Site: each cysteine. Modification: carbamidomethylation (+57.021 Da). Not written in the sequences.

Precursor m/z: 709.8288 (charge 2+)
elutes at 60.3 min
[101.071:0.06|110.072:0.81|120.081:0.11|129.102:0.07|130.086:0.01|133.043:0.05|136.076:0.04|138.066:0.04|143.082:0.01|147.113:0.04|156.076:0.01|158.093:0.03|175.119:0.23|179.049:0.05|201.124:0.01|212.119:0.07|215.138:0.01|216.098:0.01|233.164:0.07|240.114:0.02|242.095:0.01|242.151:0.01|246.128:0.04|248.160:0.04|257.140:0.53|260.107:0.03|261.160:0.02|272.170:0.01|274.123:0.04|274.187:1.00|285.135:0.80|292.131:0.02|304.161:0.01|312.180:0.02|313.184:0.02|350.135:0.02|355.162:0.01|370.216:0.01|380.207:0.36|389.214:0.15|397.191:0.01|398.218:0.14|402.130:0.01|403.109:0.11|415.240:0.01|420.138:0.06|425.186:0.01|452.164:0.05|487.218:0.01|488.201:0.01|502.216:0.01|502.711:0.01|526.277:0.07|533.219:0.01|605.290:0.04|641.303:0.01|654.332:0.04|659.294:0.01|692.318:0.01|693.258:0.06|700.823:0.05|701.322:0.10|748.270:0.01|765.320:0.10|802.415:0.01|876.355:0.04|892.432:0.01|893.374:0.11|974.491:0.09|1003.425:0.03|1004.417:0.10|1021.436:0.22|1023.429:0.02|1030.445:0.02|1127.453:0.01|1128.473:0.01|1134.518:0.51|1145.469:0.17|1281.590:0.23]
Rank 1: HFIQQCTDDVR
Probability correct: 0.99
Formula: C59H91N19O20S
Error: +1.5 ppm
Share of listed intensity explained: 82%
Cleavages seen: 9 of 10
Source protein: Coactosin-like protein (COTL1, Q14019)
Protein positions: 47-57
Neutral mass: 1417.643 Da
Residues whose order the peaks leave open: T7-D8
Peak labels: 175.119 = y1 +R | 274.187 = y2 +V | 389.214 = y3 +D | 605.290 = y5 +TD | 765.320 = y6 +C | 893.374 = y7 +Q | 1021.436 = y8 +Q | 1134.518 = y9 +I | 1281.590 = y10 +F | 641.303 = y10++ | 285.135 = b2 +HF | 398.218 = b3 +I | 526.277 = b4 +Q | 654.332 = b5 +Q | 1030.445 = b8 +CTD | 1145.469 = b9 +D | 158.093 = y1-NH3 | 487.218 = y4-NH3 | 876.355 = y7-NH3 | 1003.425 = y8-H2O | 1004.417 = y8-NH3 | 502.216 = y8-H2O++ | 502.711 = y8-NH3++ | 380.207 = b3-H2O | 1127.453 = b9-H2O | 257.140 = a2 | 700.823 = parent-H2O++ | 233.164 = int. FI-CO | 242.151 = int. IQ | 261.160 = int. FI | 101.071 = Imm-Q | 110.072 = Imm-H | 120.081 = Imm-F | 133.043 = Imm-C(cam)

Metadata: The origin of the sample is Homo sapiens. Fragmentation technique: HCD.